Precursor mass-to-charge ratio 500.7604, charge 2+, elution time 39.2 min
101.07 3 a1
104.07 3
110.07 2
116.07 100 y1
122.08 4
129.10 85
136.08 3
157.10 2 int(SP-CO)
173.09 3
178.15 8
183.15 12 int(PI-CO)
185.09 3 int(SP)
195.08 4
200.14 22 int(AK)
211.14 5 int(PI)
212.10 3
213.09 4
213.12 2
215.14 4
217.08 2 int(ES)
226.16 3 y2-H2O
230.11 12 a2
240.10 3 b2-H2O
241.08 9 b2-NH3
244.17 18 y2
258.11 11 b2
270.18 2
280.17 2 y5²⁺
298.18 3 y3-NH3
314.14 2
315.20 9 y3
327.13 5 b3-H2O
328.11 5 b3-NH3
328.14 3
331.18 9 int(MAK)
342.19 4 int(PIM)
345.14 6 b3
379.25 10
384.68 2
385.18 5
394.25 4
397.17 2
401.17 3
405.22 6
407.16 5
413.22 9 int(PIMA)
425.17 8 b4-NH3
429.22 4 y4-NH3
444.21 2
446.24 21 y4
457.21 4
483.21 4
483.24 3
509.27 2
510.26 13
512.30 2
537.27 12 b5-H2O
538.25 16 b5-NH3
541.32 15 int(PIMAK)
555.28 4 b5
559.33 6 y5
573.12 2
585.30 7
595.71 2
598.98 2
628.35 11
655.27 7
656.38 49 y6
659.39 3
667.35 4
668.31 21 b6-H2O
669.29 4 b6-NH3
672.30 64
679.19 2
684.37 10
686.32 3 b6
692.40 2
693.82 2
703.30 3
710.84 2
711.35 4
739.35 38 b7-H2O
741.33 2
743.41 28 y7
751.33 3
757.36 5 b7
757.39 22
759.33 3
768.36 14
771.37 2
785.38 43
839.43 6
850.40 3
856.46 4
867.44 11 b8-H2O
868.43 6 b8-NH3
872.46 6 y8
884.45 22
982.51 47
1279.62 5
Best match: QESPIMAKP (prob. 0.99)
Modifications: none; Formula: C43H73N11O14S; Mass error: +0.3 ppm; Intensity explained: 51%; Bonds covered: 8 of 8; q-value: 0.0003; Observed mass: 999.506 Da

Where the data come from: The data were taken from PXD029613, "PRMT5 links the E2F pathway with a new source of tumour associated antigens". Sample source (organism): Homo sapiens. Experimental condition: strain: HCT116; material: colon cancer cells. Prep note: protease digestion skipped. Instrument for these spectra: Orbitrap Fusion Lumos.